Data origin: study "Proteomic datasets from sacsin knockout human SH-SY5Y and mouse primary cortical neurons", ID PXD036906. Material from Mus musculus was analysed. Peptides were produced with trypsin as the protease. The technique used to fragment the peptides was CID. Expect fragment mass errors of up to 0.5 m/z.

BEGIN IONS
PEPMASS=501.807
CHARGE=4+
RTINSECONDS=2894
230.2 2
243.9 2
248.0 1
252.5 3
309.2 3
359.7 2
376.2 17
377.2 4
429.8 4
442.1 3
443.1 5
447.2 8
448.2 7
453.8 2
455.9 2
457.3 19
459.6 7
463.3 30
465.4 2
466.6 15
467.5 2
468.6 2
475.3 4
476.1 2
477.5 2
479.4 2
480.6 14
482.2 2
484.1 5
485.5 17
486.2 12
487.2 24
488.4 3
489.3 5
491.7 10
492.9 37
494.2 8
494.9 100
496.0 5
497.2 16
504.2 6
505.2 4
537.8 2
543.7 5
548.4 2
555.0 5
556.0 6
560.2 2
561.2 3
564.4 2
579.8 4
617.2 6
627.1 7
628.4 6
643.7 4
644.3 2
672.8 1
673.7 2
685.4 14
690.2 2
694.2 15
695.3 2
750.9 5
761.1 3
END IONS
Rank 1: (+229.16)-GK(+229.16)GEVTQQTIQK(+229.16)
Confidence: 0.99
Formula: C79[13C]12H157N20[15N]3O26
Calculated monoisotopic mass: 2003.1984 Da
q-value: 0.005
Measured neutral mass: 2003.199 Da
Assignments:
y1	376.2
y1 M+1	377.2
y2-NH3	487.2
y2	504.2
y3	617.2
b9-H2O 2+	685.4
b9 2+	694.2